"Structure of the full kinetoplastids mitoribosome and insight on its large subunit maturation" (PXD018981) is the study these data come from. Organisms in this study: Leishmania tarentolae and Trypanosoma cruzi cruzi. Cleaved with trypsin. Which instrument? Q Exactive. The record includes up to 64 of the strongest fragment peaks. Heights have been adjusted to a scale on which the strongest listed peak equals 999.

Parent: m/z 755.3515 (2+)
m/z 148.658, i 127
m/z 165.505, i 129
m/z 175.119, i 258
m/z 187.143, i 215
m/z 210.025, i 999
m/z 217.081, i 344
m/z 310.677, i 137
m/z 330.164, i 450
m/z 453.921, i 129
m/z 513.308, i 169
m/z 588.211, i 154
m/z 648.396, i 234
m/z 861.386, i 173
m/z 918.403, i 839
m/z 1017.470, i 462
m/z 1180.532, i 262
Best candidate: TDIYVGEQYEHR
Estimated probability: 0.99
Modifications: none | Formula: C66H96N18O23 | Intensity explained: 55% | Bonds covered: 6 of 11 | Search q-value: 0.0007 | Observed mass: 1508.688 Da | Specificity: one end was not made by the enzyme
Interpreted peaks: y_1 175.119 | b_2 217.081 | b_3 330.164 | y_6 861.386 | y_7 918.403 | y_8 1017.470 | y_9 1180.532